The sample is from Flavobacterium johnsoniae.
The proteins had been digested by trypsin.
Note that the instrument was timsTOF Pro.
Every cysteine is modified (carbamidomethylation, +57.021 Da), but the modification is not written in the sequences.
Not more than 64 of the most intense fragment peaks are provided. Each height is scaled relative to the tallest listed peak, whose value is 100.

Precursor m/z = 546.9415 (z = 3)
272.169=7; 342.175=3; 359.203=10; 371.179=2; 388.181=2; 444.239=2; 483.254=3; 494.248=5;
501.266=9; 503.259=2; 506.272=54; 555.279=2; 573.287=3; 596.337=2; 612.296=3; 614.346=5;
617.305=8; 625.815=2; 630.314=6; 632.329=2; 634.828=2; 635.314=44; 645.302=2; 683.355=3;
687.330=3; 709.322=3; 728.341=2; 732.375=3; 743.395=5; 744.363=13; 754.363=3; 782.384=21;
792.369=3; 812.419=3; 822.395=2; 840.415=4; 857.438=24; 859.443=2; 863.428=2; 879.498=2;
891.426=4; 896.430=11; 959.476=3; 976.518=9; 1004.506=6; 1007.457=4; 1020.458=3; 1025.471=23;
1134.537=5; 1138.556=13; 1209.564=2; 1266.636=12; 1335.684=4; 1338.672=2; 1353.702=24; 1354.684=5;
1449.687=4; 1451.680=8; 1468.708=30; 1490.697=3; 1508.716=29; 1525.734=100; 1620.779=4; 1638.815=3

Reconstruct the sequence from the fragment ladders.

Precursor (3+) at m/z 546.9415: neutral mass 1637.803 Da.

Reading the y ions from the C-terminus, with water plus a proton (19.018) as the start:
y2 272.169: +253.151 = tentatively P + R, order unknown
y3 359.203: +87.034 = S
y4 506.272: +147.069 = F
y5 635.314: +129.042 = E
y6 782.384: +147.070 = F
y7 896.430: +114.046 = N
y8 1025.471: +129.041 = E
y9 1138.556: +113.085 = L/I
y10 1266.636: +128.080 = K
y12 1468.708: +202.072 = tentatively A + M, or D + S, order unknown
y13 1525.734: +57.026 = G
Taking the last y ion from MH+ leaves 113.08 = L/I

Series: b; read from: N-terminus; start: a proton (1.007):
b? 501.266: +500.259 = a gap (residues unknown)
b? 614.346: +113.080 = L/I
b? 743.395: +129.049 = E
b? 857.438: +114.043 = N
b? 1004.506: +147.068 = F

Partial sequence: LG[gap 202.072]KLENFEFS[gap 253.151]. I and L are not distinguished.

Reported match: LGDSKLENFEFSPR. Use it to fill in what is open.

- DS: calculated 202.059, observed 202.072
- PR: calculated 253.154, observed 253.151
Peptide mass: 1637.805 Da (calculated).

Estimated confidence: almost certain, 99%
Fragment matches: y2 = 272.17, y3-NH3 = 342.18, y3 = 359.20, int(GDSK) = 388.18, b5-H2O = 483.25, b9-NH3++ = 494.25, b5 = 501.27, y4 = 506.27, b6-H2O = 596.34, b6 = 614.35, y5-H2O = 617.31, y5 = 635.31, b7 = 743.40, y13-H2O++ = 754.36, y6 = 782.38, b8-NH3 = 840.42, b8 = 857.44, y7 = 896.43, b9 = 1004.51, y8-H2O = 1007.46, y8 = 1025.47, y9 = 1138.56, y10 = 1266.64, y11-H2O = 1335.68, y12-NH3 = 1451.68, y12 = 1468.71, y13-NH3 = 1508.72, y13 = 1525.73, parent = 1638.82